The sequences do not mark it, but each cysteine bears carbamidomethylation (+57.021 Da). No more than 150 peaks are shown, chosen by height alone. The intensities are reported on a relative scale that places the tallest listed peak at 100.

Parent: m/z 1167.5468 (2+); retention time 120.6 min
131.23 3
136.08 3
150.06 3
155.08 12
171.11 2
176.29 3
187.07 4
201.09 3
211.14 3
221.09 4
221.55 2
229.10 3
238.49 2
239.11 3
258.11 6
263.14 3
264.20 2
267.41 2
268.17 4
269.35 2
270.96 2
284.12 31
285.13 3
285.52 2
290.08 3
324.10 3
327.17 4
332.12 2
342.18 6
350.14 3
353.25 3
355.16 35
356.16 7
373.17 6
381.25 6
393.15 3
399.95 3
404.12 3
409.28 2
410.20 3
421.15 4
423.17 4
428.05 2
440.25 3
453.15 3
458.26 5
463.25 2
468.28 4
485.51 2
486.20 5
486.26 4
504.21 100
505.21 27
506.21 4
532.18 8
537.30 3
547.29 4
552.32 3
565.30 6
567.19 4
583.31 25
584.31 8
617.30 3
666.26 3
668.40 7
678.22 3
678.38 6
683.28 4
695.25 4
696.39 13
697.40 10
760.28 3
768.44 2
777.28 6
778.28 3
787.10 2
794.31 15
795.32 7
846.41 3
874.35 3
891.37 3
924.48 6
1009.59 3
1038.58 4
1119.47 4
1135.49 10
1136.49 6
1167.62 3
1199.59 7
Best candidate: VYCENQPMLPIGLSDIPGEAM
Estimated probability: 99%
Competing matches: none
Modified residues: only the fixed ones
Molecular formula: C101H160N24O33S3
Precursor error: +2.1 ppm
Cleavages seen: 11 of 20
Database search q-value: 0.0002
Source protein: Casein kinase II subunit beta (CSNK2B, P67870)
Organism: Homo sapiens
Peptide ends: one end was not made by the enzyme
Ions assigned:
  136.08 imm(Y)
  150.06 y_1
  221.09 y_2
  258.11 internal-GEA
  263.14 b_2
  268.17 internal-PIG
  284.12 internal-PGE
  285.13 internal-PGE iso1
  332.12 y_3-18
  342.18 internal-PML
  350.14 y_3
  355.16 internal-PGEA
  356.16 internal-PGEA iso1
  373.17 internal-GLSD
  381.25 internal-LPIG
  404.12 internal-CEN
  423.17 b_3
  453.15 internal-YCE
  468.28 internal-PIGLS
  486.20 y_5-18
  504.21 y_5
  505.21 y_5 iso1
  532.18 internal-CENQ
  552.32 internal-PMLPI
  567.19 internal-YCEN
  583.31 internal-PIGLSD
  584.31 internal-PIGLSD iso1
  617.30 y_6
  666.26 b_5
  777.28 b_6-17
  778.28 b_6-17 iso1
  794.31 b_6
  795.32 b_6 iso1
  891.37 b_7
  1135.49 b_9
  1136.49 b_9 iso1
  1199.59 y_12

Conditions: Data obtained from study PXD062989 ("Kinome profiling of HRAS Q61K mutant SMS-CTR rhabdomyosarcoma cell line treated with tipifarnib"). Biological source: Homo sapiens. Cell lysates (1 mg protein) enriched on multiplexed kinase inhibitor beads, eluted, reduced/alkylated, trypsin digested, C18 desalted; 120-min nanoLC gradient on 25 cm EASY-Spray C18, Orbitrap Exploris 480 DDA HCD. Recorded for this sample: strain: SMS-CTR; material: rhabdomyosarcoma cell line; genotype: HRAS Q61K mutant; extract: multiplexed kinase inhibitor bead enrichment. The enzyme used for digestion was trypsin. The fragmentation method was HCD.